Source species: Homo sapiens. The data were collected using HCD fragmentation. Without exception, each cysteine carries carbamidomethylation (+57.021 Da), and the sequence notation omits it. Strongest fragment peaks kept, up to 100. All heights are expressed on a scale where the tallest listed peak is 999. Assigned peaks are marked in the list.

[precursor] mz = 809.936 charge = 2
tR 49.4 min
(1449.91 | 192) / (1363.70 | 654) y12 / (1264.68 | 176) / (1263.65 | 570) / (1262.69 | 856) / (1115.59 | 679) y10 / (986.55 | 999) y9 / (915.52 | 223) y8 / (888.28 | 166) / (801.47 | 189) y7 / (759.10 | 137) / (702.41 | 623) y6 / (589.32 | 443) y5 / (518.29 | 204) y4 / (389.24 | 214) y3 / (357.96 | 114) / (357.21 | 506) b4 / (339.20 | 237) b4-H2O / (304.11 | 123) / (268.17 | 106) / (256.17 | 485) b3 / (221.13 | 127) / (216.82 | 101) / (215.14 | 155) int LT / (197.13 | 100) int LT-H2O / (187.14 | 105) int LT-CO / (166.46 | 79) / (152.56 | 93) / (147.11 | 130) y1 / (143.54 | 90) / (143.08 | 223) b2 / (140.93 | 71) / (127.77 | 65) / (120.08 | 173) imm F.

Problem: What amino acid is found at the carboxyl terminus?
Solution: Lysine, symbol K.

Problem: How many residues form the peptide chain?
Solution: It contains 15 residues.

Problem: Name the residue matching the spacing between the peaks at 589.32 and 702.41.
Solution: The gap comes to 113.09. The residue that fits is leucine or isoleucine (L/I), residue mass 113.08.

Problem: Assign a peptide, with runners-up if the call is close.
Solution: AALTFEANVLAELEK
Est. probability: 99%